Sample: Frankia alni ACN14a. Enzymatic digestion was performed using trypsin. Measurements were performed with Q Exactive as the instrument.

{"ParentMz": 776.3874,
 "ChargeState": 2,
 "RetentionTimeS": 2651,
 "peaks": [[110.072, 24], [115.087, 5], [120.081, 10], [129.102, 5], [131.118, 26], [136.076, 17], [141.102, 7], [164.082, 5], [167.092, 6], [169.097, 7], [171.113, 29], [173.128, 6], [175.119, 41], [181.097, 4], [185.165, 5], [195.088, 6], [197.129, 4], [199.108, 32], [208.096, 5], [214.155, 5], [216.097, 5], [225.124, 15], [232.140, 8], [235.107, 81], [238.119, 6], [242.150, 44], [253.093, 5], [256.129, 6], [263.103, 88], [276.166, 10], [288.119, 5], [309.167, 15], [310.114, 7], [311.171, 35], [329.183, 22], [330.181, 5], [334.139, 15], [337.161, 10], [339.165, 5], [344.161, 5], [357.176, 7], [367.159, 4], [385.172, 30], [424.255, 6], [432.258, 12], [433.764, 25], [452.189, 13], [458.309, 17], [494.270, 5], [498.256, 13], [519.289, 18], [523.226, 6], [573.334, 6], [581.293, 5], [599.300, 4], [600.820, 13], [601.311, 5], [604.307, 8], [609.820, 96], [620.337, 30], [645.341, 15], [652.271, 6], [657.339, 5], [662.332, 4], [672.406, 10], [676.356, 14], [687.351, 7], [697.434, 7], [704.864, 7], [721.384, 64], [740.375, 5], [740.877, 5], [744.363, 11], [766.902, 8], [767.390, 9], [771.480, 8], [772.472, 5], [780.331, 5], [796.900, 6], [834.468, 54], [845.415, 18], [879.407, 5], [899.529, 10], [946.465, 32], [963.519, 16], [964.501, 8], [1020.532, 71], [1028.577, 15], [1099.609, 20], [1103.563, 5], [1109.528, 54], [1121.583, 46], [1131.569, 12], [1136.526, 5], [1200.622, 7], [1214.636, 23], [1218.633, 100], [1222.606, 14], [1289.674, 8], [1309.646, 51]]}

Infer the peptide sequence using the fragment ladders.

Given a precursor m/z of 776.3874 and a charge of 2+, the neutral mass equals 1550.760 Da.

y-ion series, C-terminus onward, starting at 19.018 (water plus a proton):
y1 175.119: +156.101 = R
y2 276.166: +101.047 = T
y 432.258: +156.092 = a gap, perhaps R, or G + V
y 519.289: +87.031 = S
y 620.337: +101.048 = T
y 721.384: +101.047 = T
y 834.468: +113.084 = L/I
y 963.519: +129.051 = E
y 1020.532: +57.013 = G
y 1121.583: +101.051 = T
y 1218.633: +97.050 = P
y 1289.674: +71.041 = A
MH+ minus the last y ion: 262.09 = a gap, perhaps D + F, or M + M

Take a proton (1.007) as the start and read the b series from the N-terminus:
b2 263.103: +262.096 = a gap, perhaps D + F, or M + M
b3 334.139: +71.036 = A

Sequence with mass gaps: [262.096]APTGELTTS[156.092]TR. Each L may be isoleucine.

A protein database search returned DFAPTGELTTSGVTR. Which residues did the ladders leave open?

- DF: calculated 262.095, observed 262.096
- GV: calculated 156.090, observed 156.092
Peptide mass: 1550.758 Da (calculated).

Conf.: high, 99%
Peak annotations: F immonium at 120.081; internal-AP-CO at 141.102; internal-AP at 169.097; internal-PT-CO at 171.113; y(1) at 175.119; internal-PT-H2O at 181.097; internal-PT at 199.108; a(2) at 235.107; internal-PTG-H2O at 238.119; internal-PTG at 256.129; b(2) at 263.103; y(2) at 276.166; internal-TGE at 288.119; b(3) at 334.139; internal-PTGE at 385.172; y(4) at 432.258; internal-PTGEL at 498.256; y(5) at 519.289; internal-PTGELT at 599.300; y(12)-H2O^2 at 600.820; y(12)-NH3^2 at 601.311; y(12)^2 at 609.820; y(6) at 620.337; y(13)^2 at 645.341; y(7) at 721.384; y(8) at 834.468; y(9) at 963.519; y(10) at 1020.532; y(11)-H2O at 1103.563; y(11) at 1121.583; y(12)-H2O at 1200.622; y(12) at 1218.633; y(13) at 1289.674